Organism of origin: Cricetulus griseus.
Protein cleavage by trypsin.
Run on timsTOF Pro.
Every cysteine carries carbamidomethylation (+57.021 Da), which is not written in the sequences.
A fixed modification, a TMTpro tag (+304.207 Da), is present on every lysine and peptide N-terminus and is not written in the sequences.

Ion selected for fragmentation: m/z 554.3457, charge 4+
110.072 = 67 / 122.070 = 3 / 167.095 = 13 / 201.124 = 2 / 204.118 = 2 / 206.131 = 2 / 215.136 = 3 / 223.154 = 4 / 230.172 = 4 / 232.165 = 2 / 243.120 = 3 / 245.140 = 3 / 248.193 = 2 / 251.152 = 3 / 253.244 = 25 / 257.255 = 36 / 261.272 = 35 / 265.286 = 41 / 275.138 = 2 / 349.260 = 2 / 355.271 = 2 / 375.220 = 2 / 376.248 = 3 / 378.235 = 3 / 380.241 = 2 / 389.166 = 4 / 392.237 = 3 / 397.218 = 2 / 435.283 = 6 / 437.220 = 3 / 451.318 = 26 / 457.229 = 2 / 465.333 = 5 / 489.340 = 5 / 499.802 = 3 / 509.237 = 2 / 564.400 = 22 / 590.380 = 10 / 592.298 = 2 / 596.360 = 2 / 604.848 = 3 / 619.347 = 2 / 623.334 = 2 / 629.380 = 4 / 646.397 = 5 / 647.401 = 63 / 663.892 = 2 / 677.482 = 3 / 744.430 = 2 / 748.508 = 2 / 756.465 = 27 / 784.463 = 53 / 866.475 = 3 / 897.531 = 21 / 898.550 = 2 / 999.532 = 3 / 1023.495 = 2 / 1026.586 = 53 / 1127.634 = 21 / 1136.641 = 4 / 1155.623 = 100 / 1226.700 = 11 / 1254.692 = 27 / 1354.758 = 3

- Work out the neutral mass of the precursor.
  Neutral mass: 2213.354 Da; formula: (m/z − 1.00728) × 4.

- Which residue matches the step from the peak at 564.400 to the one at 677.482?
  The gap is 113.082, which matches leucine or isoleucine (L/I), residue mass 113.084.

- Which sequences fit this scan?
  ALTGHLEEVVLALLK
Conf.: 0.99
Competing matches: none

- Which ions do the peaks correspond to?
  - Imm-H, 110.072
- int LT, 215.136
- b1, 376.248
- y1, 451.318
- int EEVV, 457.229
- b2, 489.340
- y2, 564.400
- b3, 590.380
- b4, 647.401
- y3, 677.482
- a5, 756.465
- b5, 784.463
- b6, 897.531
- b7, 1026.586
- a8, 1127.634
- b8, 1155.623
- a9, 1226.700
- b9, 1254.692

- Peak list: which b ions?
  b1, b2, b3, b4, b5, b6, b7, b8 and b9.

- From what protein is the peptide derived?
  Annexin (Anxa1, G3I5L3), residues 99 to 113; number of other genes with the same peptide: 1.

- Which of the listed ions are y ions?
  y1, y2 and y3.